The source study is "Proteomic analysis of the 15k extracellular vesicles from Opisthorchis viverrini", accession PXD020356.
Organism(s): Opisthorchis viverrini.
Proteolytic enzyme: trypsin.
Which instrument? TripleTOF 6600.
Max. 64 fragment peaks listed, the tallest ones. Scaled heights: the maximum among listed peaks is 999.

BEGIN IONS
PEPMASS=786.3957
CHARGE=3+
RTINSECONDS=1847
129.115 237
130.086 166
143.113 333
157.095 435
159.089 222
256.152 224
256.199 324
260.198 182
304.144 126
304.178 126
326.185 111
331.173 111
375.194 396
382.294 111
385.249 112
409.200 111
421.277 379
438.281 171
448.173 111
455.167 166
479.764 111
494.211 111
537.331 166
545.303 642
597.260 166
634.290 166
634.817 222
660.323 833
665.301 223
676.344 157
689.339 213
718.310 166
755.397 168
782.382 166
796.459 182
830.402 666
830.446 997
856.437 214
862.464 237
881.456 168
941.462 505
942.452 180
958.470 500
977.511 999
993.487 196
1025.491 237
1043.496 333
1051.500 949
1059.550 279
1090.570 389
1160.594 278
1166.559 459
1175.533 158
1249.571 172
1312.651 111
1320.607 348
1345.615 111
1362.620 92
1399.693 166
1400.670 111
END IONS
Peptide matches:
1. GVVPLAGSLNEC[+57.0215]TTQGLDGLAER: 0.99
Calculated mass: 2356.1693 Da | Precursor error: -1.7 ppm | Matched intensity: 40% | Backbone bonds with an ion: 11 of 22 | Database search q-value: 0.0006 | Measured neutral mass: 2356.165 Da
Ions assigned:
  830.446 y8
  1051.500 y20^2+
  660.323 y6
  545.303 y5
  941.462 y9-NH3
  958.470 y9
  157.095 b2
  375.194 y3
  1320.607 y12
  1059.550 y10
  1160.594 y11
  755.397 y7-H2O
  537.331 b6
  1399.693 b14